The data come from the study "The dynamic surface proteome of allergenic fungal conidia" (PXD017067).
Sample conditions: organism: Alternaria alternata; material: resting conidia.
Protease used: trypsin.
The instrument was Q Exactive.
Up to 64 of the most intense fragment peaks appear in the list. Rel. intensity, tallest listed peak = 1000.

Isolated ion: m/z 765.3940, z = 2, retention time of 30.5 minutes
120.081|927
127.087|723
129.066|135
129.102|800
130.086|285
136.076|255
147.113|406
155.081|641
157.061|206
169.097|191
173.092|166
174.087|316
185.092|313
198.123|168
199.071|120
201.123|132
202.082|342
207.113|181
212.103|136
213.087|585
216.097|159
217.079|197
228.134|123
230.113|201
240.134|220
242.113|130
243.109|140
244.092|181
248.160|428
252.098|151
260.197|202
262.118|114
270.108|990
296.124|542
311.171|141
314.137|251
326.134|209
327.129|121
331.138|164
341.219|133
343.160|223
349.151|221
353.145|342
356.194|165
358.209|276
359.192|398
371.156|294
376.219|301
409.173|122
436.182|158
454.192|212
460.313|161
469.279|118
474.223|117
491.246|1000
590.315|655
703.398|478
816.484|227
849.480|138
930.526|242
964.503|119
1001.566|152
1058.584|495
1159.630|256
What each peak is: {"y4": 491.246, "b3": 270.108, "y1-18": 129.102, "a2": 127.087, "y5": 590.315, "b2": 155.081, "int PD": 213.087, "int PDT-18": 296.124, "y10": 1058.584, "y6": 703.398, "y2": 248.160, "y1": 147.113, "y3-17": 359.192, "b4-18": 353.145, "int PD-28": 185.092, "y3": 376.219, "b4": 371.156, "y1-17": 130.086, "y3-18": 358.209, "y11": 1159.630, "int PDT": 314.137, "y8": 930.526, "y7": 816.484, "a4": 343.160, "b5-18": 454.192, "int QT": 230.113, "int DQ": 244.092, "int GANL": 356.194, "int DQ-28": 216.097, "y9": 1001.566, "b3-18": 252.098, "int GAN": 243.109, "int QT-18": 212.103, "int GA": 129.066, "int NLL": 341.219, "a3": 242.113, "int NL": 228.134, "y4-17": 474.223}
Proposed peptide: GPDTTGANLLVDQTK
Estimated confidence: very strong, 99%
Modifications: none | Precursor error: +0.1 ppm | Intensity explained: 71% | Backbone bonds with an ion: 13 of 14 | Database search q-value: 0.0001 | Stretches of unproven order: G1-P2